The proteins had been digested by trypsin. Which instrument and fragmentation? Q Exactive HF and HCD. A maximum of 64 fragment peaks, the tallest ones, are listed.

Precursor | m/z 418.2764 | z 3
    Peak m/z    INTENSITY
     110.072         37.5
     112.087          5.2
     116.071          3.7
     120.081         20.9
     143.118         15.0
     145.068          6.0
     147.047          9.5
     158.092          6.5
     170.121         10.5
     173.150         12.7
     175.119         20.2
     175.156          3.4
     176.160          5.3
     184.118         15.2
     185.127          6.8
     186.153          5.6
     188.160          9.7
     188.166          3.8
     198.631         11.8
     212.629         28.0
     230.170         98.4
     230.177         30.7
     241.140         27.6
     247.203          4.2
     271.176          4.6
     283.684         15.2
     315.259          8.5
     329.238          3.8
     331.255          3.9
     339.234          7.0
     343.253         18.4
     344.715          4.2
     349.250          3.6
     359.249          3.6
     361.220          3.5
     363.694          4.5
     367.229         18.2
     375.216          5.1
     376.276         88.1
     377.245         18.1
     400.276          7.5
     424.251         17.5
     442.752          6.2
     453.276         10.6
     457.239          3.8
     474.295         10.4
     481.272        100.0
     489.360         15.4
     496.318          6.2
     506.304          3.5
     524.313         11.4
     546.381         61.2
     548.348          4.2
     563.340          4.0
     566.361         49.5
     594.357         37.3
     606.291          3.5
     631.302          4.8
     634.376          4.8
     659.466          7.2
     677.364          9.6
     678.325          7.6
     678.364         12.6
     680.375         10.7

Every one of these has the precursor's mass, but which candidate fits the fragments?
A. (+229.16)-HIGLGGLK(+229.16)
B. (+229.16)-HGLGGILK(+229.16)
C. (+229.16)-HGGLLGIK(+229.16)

C, which is (+229.16)-HGGLLGIK(+229.16). How many b and y ions match? 5 for A, 8 for B and 11 for C.

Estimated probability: 99%
Assigned peaks: {"y1": 376.28, "y2": 489.36, "y3": 546.38, "y4": 659.47, "b1": 367.23, "b1²⁺": 184.12, "b2": 424.25, "b2²⁺": 212.63, "b3": 481.27, "b3²⁺": 241.14, "b4": 594.36, "y1-NH3": 359.25, "a1": 339.23, "a3": 453.28, "a4": 566.36, "imm H": 110.07, "whole tag": 230.17}